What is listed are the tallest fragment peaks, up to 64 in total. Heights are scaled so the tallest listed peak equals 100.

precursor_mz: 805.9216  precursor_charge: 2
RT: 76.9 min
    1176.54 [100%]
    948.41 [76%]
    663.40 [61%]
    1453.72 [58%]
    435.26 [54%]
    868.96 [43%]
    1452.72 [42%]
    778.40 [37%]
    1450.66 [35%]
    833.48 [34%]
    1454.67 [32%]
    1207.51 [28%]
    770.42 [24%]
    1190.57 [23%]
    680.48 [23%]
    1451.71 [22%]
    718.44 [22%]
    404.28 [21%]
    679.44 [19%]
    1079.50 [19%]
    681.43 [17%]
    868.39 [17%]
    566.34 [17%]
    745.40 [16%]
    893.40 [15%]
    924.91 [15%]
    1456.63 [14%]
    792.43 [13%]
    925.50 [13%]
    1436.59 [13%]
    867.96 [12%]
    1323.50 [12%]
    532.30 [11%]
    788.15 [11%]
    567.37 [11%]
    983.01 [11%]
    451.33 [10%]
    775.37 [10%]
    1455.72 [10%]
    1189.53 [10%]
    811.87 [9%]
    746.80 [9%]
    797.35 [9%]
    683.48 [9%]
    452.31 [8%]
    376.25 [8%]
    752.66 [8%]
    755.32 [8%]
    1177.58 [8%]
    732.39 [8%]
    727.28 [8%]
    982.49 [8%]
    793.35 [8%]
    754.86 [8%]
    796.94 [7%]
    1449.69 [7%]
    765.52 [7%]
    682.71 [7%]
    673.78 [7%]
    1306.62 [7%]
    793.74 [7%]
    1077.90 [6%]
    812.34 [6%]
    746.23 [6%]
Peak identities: 435.26 = y3 +FLR, 663.40 = y5 +LD, 778.40 = y6 +D, 893.40 = y7 +D, 1079.50 = y9 +GE, 1207.51 = y10 +Q, 404.28 = b1 +[TMTpro]-V, 532.30 = b2 +Q, 718.44 = b4 +GE, 833.48 = b5 +D, 948.41 = b6 +D, 1176.54 = b8 +LD, 1323.50 = b9 +F, 1436.59 = b10 +L, 1189.53 = y10-H2O, 1190.57 = y10-NH3, 1306.62 = b9-NH3, 376.25 = a1, 796.94 = prec-H2O(2+), 1177.58 = b8 iso1
What it could be:
1) [TMTpro]-VQGEDDLDFLR [almost certain, 99%]
Chemical formula: C64[13C]7H112N16[15N]2O24; Precursor error: +0.9 ppm; Share of listed intensity explained: 47%; Bond coverage: 8 of 10; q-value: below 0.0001; Source protein: CO dehydrogenase accessory protein CooC (Nickel insertion) (KY5_4349c, A0A291QCY7); Protein positions: 216-226; Organism: Streptomyces formicae; Measured neutral mass: 1609.829 Da; Order not shown by the fragments: G3-E4, L7-D8

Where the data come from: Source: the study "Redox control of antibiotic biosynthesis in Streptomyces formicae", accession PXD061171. Source species: Streptomyces formicae. Conditions of this sample: material: whole-cell biomass; medium: SFM agar; time: 5 days growth. Protease used: trypsin. Mass spectrometer: Orbitrap Eclipse. Fragmentation method: CID. Low-resolution MS/MS; allow 0.5 m/z on fragment masses.